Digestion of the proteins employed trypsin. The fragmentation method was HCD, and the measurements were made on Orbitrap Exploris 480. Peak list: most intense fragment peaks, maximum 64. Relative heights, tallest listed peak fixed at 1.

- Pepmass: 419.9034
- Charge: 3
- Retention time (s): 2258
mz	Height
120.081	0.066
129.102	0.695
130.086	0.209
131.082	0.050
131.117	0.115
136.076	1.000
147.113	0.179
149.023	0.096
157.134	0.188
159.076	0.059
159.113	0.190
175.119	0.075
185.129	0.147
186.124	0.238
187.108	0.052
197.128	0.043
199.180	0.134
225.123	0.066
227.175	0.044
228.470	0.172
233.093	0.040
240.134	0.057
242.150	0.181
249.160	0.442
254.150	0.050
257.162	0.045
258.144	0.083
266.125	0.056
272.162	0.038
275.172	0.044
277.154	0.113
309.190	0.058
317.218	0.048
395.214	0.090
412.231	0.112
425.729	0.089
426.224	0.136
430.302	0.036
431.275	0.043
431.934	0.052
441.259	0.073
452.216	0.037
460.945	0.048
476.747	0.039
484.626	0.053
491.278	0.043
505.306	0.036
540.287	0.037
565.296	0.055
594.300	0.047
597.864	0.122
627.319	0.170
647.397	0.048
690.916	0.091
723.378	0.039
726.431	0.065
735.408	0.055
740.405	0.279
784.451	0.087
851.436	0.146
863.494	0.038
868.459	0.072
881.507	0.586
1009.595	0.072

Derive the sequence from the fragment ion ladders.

Precursor (3+) at m/z 419.9034: neutral mass 1256.688 Da.

y series (read from the C-terminus; start 19.018, water plus a proton):
y1 147.113: +128.095 = K
y2 275.172: +128.059 = Q
y3 412.231: +137.059 = H
y4 540.287: +128.056 = Q
y5 627.319: +87.032 = S
y6 740.405: +113.086 = L/I
y7 868.459: +128.054 = Q
MH+ - last y ion: 389.24 = an open gap

Sequence with mass gaps: [gap 389.24]QLSQHQK. Any L could be I.

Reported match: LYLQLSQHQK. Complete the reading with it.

- LYL: calculated 389.231, observed 389.24
The peptide's calculated mass is 1256.688 Da.

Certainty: 99%
Fragment annotation:
129.102	y1-18
130.086	y1-17
136.076	immonium Y
147.113	y1
242.150	internal LQ
249.160	a2
257.162	y2-18
258.144	y2-17
266.125	internal QH
275.172	y2
277.154	b2
412.231	y3
425.729	y7-18(2+)
426.224	y7-17(2+)
491.278	y8(2+)
540.287	y4
627.319	y5
723.378	y6-17
740.405	y6
851.436	y7-17
868.459	y7
Further peaks fit a co-eluting peptide: ILASVGKKPPQEIGIK, 4+, precursor 420.26. Ions: b2 227.175, y3 317.218, y4 430.302, y7 784.451, y8 881.507